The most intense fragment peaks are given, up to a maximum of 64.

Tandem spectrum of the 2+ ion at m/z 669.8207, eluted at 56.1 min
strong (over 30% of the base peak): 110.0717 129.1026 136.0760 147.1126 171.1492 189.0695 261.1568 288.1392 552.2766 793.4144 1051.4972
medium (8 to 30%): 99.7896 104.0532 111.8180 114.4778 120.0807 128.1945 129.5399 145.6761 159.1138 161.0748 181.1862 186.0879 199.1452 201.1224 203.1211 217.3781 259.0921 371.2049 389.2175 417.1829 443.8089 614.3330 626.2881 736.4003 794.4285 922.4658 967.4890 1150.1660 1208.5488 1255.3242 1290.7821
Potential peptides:
#1 MGVEEGAIYQNK (prob. 65%)
#2 MGVEEGALYQNK (prob. 35%)
Fragment matches, taking the likeliest candidate: 104.0532 = imm. M, 129.1026 = y1-H2O+, 136.0760 = imm. Y, 147.1126 = y1+, 161.0748 = a2+, 189.0695 = b2+, 259.0921 = EE internal, 261.1568 = y2+, 288.1392 = b3+, 371.2049 = y3-H2O+, 389.2175 = y3+, 417.1829 = b4+, 552.2766 = y4+, 736.4003 = y6+, 793.4144 = y7+, 922.4658 = y8+, 1051.4972 = y9+

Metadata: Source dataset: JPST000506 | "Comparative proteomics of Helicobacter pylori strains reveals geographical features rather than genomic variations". Sample details: organism: Helicobacter pylori. The peptides come from proteins digested with trypsin.